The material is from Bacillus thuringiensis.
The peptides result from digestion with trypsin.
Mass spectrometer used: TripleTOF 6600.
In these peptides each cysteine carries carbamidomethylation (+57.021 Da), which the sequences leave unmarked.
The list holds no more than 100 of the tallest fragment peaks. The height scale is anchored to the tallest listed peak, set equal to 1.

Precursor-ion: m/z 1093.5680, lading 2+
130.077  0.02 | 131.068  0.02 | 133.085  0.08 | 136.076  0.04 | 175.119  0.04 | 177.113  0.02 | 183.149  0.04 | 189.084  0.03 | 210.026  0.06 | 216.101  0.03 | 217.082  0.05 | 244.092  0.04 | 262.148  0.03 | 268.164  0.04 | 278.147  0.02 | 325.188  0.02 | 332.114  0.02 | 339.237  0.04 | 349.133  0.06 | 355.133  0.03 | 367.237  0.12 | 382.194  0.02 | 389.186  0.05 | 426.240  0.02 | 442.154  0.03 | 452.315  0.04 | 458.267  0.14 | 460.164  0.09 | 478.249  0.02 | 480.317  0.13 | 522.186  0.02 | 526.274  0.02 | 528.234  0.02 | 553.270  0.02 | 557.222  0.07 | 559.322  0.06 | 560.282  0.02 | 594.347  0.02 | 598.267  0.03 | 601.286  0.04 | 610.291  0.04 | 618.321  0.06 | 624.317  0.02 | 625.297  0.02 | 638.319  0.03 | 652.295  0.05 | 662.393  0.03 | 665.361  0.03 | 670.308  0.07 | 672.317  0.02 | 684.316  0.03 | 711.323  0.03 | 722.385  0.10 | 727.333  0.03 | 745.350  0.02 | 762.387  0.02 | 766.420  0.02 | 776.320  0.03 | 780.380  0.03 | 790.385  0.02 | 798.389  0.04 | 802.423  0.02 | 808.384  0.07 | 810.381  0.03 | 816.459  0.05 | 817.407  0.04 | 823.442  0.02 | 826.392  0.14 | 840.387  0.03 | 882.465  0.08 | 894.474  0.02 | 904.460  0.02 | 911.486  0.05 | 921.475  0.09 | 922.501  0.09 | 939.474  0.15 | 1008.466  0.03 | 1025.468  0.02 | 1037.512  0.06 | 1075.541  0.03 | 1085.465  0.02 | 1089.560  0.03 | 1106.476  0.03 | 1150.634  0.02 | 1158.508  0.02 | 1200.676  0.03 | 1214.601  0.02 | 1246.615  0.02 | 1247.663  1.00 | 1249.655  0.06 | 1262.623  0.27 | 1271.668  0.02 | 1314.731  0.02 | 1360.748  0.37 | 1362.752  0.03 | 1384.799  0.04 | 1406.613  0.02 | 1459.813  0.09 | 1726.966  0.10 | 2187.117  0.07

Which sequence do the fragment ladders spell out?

At charge 2+, a precursor m/z of 1093.5680 gives a neutral mass of 2185.121 Da.

From a start of water plus a proton (19.018), the y ions read from the C-terminal end:
y1 175.119: +156.101 = R
y2 262.148: +87.029 = S
y4 458.267: +196.119 = possibly P + V
y5 559.322: +101.055 = T
y6 722.385: +163.063 = Y
y8 922.501: +200.116 = possibly L/I + S, or T + V
y9 1037.512: +115.011 = D
y11 1247.663: +210.151 = possibly L/I + P
y12 1360.748: +113.085 = L/I
y13 1459.813: +99.065 = V
y ion 1726.966: +267.153 = an unassigned stretch
Last y ion to MH+: 459.16 = an unassigned stretch

In the b series, reading runs from the N-terminus and begins at a proton (1.007):
b2 217.082: +216.075 = possibly D + T, or E + S
b3 332.114: +115.032 = D
b4 460.164: +128.050 = Q
b5 557.222: +97.058 = P
b6 670.308: +113.086 = L/I
b7 727.333: +57.025 = G
b8 826.392: +99.059 = V
b9 939.474: +113.082 = L/I

Result: [gap 216.075]DQPLGVL[gap 210.151]D[gap 200.116]YT[gap 196.119]SR, incomplete where a mass is shown. Leu and Ile weigh the same, so both are written L.

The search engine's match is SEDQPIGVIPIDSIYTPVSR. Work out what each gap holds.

The gap of 216.075 is SE, calculated 216.075.
The gap of 210.151 is PI, calculated 210.137.
The gap of 200.116 is SI, calculated 200.116.
The gap of 196.119 is PV, calculated 196.121.
The whole peptide comes to 2185.127 Da, against 2185.121 measured.

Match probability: 99%
Fragment matches:
m/z 1247.66: y11
m/z 1360.75: y12
m/z 939.47: b9
m/z 458.27: y4
m/z 826.39: b8
m/z 480.32: internal PIGVI
m/z 367.24: internal PIGV
m/z 1726.97: y16
m/z 722.39: y6
m/z 460.16: b4
m/z 1459.81: y13
m/z 922.50: y8
m/z 921.48: b9-18
m/z 808.38: b8-18
m/z 670.31: b6
m/z 557.22: b5
m/z 559.32: y5
m/z 1037.51: y9
m/z 217.08: b2
m/z 911.49: a9
m/z 652.30: b6-18
m/z 175.12: y1
m/z 136.08: Y immonium
m/z 244.09: internal DQ
m/z 268.16: internal PIG
m/z 442.15: b4-18
m/z 727.33: b7
m/z 262.15: y2
m/z 189.08: a2
m/z 332.11: b3
m/z 1246.62: b12-18